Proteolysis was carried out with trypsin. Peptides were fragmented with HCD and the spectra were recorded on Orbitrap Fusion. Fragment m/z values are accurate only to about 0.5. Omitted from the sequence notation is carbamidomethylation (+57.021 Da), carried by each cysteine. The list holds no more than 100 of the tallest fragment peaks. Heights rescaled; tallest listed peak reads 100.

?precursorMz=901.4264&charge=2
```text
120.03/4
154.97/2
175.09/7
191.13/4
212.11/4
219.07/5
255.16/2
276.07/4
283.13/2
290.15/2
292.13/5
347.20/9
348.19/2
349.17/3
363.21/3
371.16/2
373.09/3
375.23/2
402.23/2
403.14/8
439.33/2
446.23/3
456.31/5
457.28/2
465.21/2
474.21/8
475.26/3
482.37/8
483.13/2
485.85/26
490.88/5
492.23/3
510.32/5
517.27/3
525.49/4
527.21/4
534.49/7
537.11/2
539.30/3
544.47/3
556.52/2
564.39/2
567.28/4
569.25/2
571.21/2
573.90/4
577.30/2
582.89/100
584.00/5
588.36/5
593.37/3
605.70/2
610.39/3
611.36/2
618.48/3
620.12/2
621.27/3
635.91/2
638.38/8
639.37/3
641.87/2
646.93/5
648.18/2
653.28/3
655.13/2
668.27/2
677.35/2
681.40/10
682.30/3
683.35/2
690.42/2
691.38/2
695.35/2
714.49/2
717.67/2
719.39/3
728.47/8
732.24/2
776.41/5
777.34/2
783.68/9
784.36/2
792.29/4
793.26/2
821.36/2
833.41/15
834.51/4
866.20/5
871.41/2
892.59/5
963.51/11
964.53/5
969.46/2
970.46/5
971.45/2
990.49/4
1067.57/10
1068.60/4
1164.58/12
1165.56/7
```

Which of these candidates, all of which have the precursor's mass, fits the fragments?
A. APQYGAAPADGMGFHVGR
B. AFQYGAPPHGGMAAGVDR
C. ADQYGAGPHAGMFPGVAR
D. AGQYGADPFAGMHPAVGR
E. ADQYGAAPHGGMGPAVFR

B. Matching the b and y ions to the spectrum gives 4 for A, 25 for B, 5 for C, 5 for D and 9 for E.

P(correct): 99%
Peak annotations: [(120.03, "F immonium"), (175.09, "y1"), (191.13, "a2"), (219.07, "b2"), (290.15, "y2"), (347.20, "b3"), (446.23, "y4"), (482.37, "a4"), (485.85, "y10^2"), (492.23, "b4-18"), (510.32, "b4"), (517.27, "y5"), (539.30, "a5"), (567.28, "b5"), (582.89, "y12^2"), (588.36, "y6"), (610.39, "a6"), (621.27, "b6-17"), (638.38, "b6"), (639.37, "b6 13C"), (719.39, "y7"), (728.47, "y15^2"), (776.41, "y8"), (777.34, "y8 13C"), (783.68, "y16-18^2"), (833.41, "y9"), (834.51, "y9 13C"), (969.46, "b9"), (970.46, "y10"), (971.45, "y10 13C"), (1067.57, "y11"), (1068.60, "y11 13C"), (1164.58, "y12"), (1165.56, "y12 13C")]